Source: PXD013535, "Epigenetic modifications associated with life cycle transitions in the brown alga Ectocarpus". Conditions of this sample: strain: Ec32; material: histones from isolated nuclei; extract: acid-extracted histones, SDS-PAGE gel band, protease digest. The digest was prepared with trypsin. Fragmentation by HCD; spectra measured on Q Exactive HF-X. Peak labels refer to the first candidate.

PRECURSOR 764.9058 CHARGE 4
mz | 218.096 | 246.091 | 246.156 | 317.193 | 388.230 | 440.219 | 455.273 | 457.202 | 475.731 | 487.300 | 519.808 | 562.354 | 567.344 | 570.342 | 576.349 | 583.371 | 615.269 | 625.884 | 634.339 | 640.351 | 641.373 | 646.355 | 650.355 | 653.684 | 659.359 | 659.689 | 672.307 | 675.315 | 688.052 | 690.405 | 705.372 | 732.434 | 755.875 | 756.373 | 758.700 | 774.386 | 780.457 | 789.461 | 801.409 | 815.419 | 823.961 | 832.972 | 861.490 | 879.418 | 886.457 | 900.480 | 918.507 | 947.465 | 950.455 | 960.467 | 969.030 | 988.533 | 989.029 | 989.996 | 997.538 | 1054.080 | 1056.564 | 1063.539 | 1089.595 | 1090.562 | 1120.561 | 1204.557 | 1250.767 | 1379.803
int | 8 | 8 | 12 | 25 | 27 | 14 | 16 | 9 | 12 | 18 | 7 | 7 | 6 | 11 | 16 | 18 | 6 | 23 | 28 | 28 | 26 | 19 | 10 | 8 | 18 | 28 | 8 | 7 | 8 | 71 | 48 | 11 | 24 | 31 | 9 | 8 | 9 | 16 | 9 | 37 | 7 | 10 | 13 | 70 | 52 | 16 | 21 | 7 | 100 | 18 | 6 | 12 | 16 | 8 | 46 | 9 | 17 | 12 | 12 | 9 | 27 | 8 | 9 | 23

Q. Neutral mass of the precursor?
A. 3055.594 Da, where the mass equals 4 times (m/z − 1.00728).

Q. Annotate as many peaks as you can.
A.
246.156 y2+
317.193 y3+
388.230 y4+
487.300 y5+
634.339 y6+
705.372 y7+
879.418 y8+
950.455 y9+
475.731 y9++
1063.539 y10+
1120.561 y11+
455.273 b4+
583.371 b5+
519.808 b10++
576.349 b11++
1250.767 b12+
625.884 b12++
1379.803 b13+
690.405 b13++
789.461 b15++
832.972 b16++
861.490 b17++
918.507 b18++
969.030 b19++
646.355 b19+++
997.538 b20++
1054.080 b21++
1089.595 b22++
641.373 y7-CH4SO+
815.419 y8-CH4SO+
886.457 y9-CH4SO+
1056.564 y11-CH4SO+
567.344 b11-H2O++
780.457 b15-H2O++
823.961 b16-H2O++
988.533 b20-H2O++
989.029 b20-NH3++
218.096 internal-AC(pam)-CO
246.091 internal-AC(pam)
457.202 internal-PTSGN

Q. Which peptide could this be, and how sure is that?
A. RGQIKPGVTTLVEPTSGNTGIAC(pam)AM(ox)VAAAR - 90%

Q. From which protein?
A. Cysteine synthase (CYS, D7G5F6), residues 82 to 111.

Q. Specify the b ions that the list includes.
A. b4, b5, b10, b11, b12, b13, b15, b16, b17, b18, b19, b20, b21 and b22.

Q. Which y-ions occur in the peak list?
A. y2, y3, y4, y5, y6, y7, y8, y9, y10 and y11.

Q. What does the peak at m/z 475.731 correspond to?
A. For m/z 475.731, the assignment is y9++: the last 9 residues (ACAMVAAAR), charge 2+.